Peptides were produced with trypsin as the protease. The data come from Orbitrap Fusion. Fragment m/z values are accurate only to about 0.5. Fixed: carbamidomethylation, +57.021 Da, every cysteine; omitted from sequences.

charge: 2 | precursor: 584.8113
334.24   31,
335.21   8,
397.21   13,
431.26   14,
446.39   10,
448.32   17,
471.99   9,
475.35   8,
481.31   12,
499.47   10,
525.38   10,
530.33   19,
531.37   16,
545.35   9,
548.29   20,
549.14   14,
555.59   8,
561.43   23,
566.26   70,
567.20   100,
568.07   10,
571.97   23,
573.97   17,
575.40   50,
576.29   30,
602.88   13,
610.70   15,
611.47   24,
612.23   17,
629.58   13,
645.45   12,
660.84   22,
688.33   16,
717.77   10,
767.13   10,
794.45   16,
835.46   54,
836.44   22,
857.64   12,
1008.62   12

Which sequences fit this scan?
FWFLETVAR (0.99)

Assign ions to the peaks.
- 334.24: b2
- 446.39: y4
- 481.31: b3
- 575.40: y5
- 688.33: y6
- 835.46: y7
- 836.44: y7 13C